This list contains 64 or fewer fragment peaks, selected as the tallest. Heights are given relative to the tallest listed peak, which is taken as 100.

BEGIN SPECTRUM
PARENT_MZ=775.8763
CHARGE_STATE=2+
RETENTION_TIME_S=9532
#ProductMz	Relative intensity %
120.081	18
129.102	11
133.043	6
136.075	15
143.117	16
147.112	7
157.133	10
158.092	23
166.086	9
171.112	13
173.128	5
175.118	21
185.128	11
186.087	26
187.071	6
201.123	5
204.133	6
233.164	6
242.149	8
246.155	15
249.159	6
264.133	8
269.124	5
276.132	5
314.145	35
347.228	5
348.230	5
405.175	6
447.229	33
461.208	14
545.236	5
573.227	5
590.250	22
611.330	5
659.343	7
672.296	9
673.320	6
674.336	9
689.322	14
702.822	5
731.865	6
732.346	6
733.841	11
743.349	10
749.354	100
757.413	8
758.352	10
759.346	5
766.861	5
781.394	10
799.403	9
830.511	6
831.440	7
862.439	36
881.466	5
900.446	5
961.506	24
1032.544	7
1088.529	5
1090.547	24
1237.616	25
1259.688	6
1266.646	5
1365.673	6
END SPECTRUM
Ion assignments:
175.118,y1 +R
246.155,y2 +A
749.354,y6
862.439,y7 +I
961.506,y8 +V
1090.547,y9 +E
1237.616,y10 +F
1365.673,y11 +Q
186.087,b2 +[Carbamidomethyl]-GA
314.145,b3 +Q
461.208,b4 +F
590.250,b5 +E
689.322,b6 +V
674.336,y11-H2O²⁺
573.227,b5-NH3
672.296,b6-NH3
158.092,a2
187.071,int DA
276.132,int QF
405.175,int QFE
120.081,F immonium
136.075,Y immonium
Best match: [Carbamidomethyl]-GAQFEVIPYQDAR
Match confidence: long shot, 35%
Could also be: anything else - likely, 65%

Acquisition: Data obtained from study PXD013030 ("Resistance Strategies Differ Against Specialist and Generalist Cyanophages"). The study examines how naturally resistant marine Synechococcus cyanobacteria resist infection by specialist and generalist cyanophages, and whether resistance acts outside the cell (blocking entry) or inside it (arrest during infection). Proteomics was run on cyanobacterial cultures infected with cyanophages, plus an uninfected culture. Conditions of this sample: organism: Synechococcus; treatment: cyanophage infection. Enzymatic digestion was performed using trypsin. These are HCD spectra acquired on Q Exactive.